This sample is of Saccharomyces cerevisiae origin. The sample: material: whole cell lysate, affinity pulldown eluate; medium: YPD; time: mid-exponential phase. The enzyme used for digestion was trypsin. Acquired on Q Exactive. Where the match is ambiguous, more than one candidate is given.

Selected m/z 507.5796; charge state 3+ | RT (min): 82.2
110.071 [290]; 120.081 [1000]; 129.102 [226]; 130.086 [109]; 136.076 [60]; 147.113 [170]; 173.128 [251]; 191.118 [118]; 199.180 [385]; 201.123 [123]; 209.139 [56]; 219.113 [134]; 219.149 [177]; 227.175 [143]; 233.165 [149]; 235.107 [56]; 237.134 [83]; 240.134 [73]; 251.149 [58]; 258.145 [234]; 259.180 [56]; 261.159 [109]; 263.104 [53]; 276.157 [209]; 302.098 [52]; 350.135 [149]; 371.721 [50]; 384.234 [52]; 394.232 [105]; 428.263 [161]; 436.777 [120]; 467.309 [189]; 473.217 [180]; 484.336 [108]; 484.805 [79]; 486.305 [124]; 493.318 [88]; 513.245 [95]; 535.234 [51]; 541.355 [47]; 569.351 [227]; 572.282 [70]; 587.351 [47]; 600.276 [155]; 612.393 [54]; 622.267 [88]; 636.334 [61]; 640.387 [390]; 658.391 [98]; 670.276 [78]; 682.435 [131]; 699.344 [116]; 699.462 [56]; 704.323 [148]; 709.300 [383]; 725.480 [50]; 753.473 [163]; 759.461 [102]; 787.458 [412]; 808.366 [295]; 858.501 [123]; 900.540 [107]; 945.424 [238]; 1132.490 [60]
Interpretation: LSDFLHVSSGSDEK
Confidence: 99%
Intensity explained: 44%
Bonds covered: 9 of 13
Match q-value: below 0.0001
From protein: Dolichyl-diphosphooligosaccharide--protein glycosyltransferase subunit 1 (OST1, P41543)
Protein positions: 345-358
Neutral mass: 1519.717 Da
Order not fixed by the main ion series: D3-L5, G10-D12
Marked peaks:
| m/z | ion |
|---|---|
| 120.081 | immonium F |
| 709.300 | y7 |
| 808.366 | y8 |
| 110.071 | immonium H |
| 173.128 | a2 |
| 945.424 | y9 |
| 258.145 | y2-H2O |
| 129.102 | y1-H2O |
| 276.157 | y2 |
| 473.217 | y9^2 |
| 147.113 | y1 |
| 350.135 | internal SDF |
| 704.323 | y13^2 |
| 201.123 | b2 |
| 130.086 | y1-NH3 |
| 513.245 | internal DFLH |
| 622.267 | y6 |
| 535.234 | y5 |